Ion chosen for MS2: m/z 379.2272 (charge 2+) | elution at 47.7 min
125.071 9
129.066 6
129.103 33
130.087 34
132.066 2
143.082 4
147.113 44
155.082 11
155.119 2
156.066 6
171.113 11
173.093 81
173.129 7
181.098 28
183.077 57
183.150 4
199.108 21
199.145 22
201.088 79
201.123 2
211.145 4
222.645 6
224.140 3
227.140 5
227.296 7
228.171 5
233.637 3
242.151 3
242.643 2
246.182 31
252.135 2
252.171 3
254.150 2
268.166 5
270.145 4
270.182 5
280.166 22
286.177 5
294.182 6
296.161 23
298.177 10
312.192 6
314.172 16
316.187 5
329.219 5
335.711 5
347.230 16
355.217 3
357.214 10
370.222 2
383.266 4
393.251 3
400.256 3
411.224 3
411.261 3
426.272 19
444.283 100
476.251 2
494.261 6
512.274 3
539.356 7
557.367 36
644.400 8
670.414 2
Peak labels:
| m/z | ion |
|---|---|
| 147.11 | y1 +K |
| 246.18 | y2 +V |
| 347.23 | y3 +T |
| 444.28 | y4 +P |
| 222.65 | y4++ |
| 557.37 | y5 +L |
| 644.40 | y6 +S |
| 201.09 | b2 +[Delta:H(2)C(2)]-SS |
| 314.17 | b3 +L |
| 411.22 | b4 +P |
| 512.27 | b5 +T |
| 129.10 | y1-H2O |
| 130.09 | y1-NH3 |
| 228.17 | y2-H2O |
| 329.22 | y3-H2O |
| 426.27 | y4-H2O |
| 539.36 | y5-H2O |
| 270.18 | y5-H2O++ |
| 183.08 | b2-H2O |
| 296.16 | b3-H2O |
| 494.26 | b5-H2O |
| 173.09 | a2 |
| 286.18 | a3 |
| 370.22 | precursor-H2O++ |
| 171.11 | internal PT-CO |
| 173.13 | internal SL-CO |
| 181.10 | internal PT-H2O |
| 183.15 | internal LP-CO |
| 199.11 | internal PT |
| 201.12 | internal SL |
| 211.15 | internal LP |
| 280.17 | internal SLP-H2O |
| 294.18 | internal LPT-H2O |
| 298.18 | internal SLP |
| 312.19 | internal LPT |
| 411.26 | internal LPTV |
Call: [Delta:H(2)C(2)]-SSLPTVK [90%]
Modifications: an acetaldehyde adduct on the N-terminus
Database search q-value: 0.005

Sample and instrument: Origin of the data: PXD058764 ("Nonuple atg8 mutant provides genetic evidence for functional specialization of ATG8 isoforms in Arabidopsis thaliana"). The biological source of the sample is Arabidopsis thaliana. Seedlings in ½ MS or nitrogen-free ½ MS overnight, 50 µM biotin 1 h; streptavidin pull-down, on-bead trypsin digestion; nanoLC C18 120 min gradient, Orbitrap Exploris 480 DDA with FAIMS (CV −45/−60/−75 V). Sample conditions: strain: Col-0; material: seedlings, 7-day-old; extract: streptavidin pull-down of biotinylated proteins, on-bead trypsin digest. Proteins were proteolysed with trypsin. Note that the data were acquired on Orbitrap Exploris 480 with HCD fragmentation.